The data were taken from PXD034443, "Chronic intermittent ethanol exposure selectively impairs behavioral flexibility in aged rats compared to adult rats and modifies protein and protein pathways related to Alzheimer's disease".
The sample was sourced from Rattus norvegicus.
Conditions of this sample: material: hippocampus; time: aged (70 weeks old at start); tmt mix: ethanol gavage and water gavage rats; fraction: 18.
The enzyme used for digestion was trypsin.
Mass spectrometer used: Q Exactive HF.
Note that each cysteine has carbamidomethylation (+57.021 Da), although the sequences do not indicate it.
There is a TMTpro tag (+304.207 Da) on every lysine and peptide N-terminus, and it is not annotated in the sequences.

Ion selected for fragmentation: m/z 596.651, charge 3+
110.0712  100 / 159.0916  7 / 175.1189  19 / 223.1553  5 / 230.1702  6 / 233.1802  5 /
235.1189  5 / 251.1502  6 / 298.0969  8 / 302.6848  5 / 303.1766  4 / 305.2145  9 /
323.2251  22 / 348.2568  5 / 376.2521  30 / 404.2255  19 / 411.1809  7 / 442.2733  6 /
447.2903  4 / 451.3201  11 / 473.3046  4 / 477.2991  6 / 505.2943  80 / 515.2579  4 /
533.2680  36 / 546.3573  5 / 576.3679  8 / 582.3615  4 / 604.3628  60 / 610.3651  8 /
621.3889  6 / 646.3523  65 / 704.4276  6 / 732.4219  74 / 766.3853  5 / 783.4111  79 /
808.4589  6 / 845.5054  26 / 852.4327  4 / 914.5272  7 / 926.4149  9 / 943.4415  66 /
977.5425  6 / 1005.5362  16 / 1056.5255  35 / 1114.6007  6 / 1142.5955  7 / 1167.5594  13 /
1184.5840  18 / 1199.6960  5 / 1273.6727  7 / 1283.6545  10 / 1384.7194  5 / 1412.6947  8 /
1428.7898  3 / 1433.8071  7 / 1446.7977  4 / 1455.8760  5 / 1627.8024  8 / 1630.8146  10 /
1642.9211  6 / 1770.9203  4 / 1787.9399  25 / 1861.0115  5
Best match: AEVQLCHLETQR
Estimated probability: 0.99
Modified residues: only the fixed ones | Formula: C69[13C]7H127N21[15N]2O24S | Theoretical neutral mass: 1786.9321 Da | Share of listed intensity explained: 83% | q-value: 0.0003 | Protein match: A-kinase anchor protein 6 (Akap6, Q9WVC7) | Protein's organism: Rattus norvegicus | Stretches of unproven order: none
Assignments:
110.0712 imm. H
175.1189 y1
223.1553 internal HL-CO
251.1502 internal HL
298.0969 internal CH
303.1766 y2
305.2145 tag ion
348.2568 a1
376.2521 b1
404.2255 y3
411.1809 internal LCH
477.2991 a2
505.2943 b2
515.2579 y4-H2O
533.2680 y4
576.3679 a3
604.3628 b3
646.3523 y5
704.4276 a4
732.4219 b4
766.3853 y6-NH3
783.4111 y6
845.5054 b5
926.4149 y7-NH3
943.4415 y7
977.5425 a6
1005.5362 b6
1056.5255 y8
1114.6007 a7
1142.5955 b7
1167.5594 y9-NH3
1184.5840 y9
1283.6545 y10
1384.7194 b9
1412.6947 y11
1787.9399 p